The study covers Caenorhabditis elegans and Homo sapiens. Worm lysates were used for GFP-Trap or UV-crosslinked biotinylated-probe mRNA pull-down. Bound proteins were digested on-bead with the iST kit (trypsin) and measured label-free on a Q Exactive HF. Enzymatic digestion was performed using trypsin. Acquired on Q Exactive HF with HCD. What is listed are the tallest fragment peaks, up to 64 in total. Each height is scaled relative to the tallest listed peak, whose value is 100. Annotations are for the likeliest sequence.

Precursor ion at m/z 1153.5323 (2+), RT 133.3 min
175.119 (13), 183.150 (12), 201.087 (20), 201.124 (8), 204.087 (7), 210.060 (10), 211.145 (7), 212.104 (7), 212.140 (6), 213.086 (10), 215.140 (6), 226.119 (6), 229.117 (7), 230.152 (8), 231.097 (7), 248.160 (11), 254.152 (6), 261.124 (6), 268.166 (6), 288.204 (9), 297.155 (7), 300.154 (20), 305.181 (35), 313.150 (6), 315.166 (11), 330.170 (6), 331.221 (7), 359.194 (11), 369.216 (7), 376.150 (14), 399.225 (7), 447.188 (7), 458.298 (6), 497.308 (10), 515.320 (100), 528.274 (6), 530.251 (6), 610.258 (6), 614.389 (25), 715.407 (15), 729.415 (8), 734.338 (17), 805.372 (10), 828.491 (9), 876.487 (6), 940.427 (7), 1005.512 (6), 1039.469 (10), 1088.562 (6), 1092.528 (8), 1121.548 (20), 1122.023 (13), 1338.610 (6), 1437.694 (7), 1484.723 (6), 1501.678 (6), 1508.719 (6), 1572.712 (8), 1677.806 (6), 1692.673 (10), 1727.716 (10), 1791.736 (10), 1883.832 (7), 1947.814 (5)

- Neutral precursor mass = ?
  With 1.00728 as the proton mass, (m/z − 1.00728) × 2 = 2305.050 Da.

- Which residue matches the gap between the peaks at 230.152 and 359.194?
  The observed gap, 129.042, agrees with the residue mass of glutamate (E), 129.043.

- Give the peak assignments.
  515.320 y5 | 305.181 y3 | 614.389 y6 | 734.338 b6 | 376.150 internal PYD | 183.150 internal PI-28 | 359.194 b3 | 248.160 y2 | 497.308 y5-18 | 1039.469 b9 | 805.372 b7 | 213.086 internal TE-18 | 1692.673 b14 | 1791.736 b15 | 230.152 b2 | 729.415 y7 | 1572.712 y14 | 211.145 internal PI | 231.097 internal TE | 447.188 internal PYDA | 1437.694 y13-64 | 1501.678 y13 | 876.487 y8 | 1088.562 y10-64 | 1508.719 y14-64 | 212.140 b2-18 | 268.166 internal PIG | 1338.610 y12 | 261.124 internal PY | 1005.512 y9

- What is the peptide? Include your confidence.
  KTEPYDAYADM(+15.99)EFDVPIGTK 0.99